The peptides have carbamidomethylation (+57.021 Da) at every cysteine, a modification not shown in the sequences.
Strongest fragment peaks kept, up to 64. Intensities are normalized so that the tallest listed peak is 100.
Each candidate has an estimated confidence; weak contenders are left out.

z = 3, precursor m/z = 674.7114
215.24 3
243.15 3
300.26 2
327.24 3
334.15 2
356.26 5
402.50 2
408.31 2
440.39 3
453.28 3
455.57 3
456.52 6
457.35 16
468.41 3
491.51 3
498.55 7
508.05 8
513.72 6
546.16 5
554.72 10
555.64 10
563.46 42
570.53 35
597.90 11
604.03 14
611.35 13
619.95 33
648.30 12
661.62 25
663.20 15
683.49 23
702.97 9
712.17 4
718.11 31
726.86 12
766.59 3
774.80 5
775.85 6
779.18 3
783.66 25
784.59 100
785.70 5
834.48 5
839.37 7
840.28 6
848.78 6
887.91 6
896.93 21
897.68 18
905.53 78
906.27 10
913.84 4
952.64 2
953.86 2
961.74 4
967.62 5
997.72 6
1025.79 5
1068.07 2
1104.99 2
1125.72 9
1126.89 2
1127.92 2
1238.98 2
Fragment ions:
  356.26 y3 +NSK[Label:13C(6)15N(2)]
  457.35 y4 +T
  570.53 y5 +L
  683.49 y6 +I
  784.59 y7 +T
  897.68 y8 +I
  1025.79 y9 +Q
  702.97 y12++ +K[Label:13C(6)15N(2)]DQ
  848.78 y14++ +QY
  905.53 y15++ +N
  327.24 b3 +VLN
  997.72 b8
  1125.72 b9 +Q
  563.46 b9++
  619.95 b10++ +I
  726.86 b12++ +TI
  783.66 b13++ +L
  766.59 y7-H2O
  661.62 b11-H2O++
  718.11 b12-H2O++
  554.72 b9-H2O++ or b9-NH3++
  785.70 y7 isotope
  1126.89 b9 isotope
Assignment: VLNQYK[Label:13C(6)15N(2)]DQQITILTNSK[Label:13C(6)15N(2)]
Assignment confidence: 0.99
Elemental formula: C76[13C]12H148N20[15N]4O29 | Mass error: -0.2 ppm | Matched intensity: 68% | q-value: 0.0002 | Organism: Staphylococcus aureus | Neutral mass: 2021.112 Da | Residues the ladder does not order: V1-L2, Q4-Y5, K6-Q8, N15-K17

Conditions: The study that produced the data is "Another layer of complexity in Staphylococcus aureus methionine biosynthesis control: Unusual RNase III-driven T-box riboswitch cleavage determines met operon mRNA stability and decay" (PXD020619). The sample derives from Staphylococcus aureus subsp. aureus str. Newman. Recorded for this sample: strain: Newman; material: cells; medium: chemically defined medium without methionine; treatment: methionine addition after methionine deprivation; dose: 10 mM methionine. Digestion: trypsin. Fragment m/z values are accurate only to about 0.5.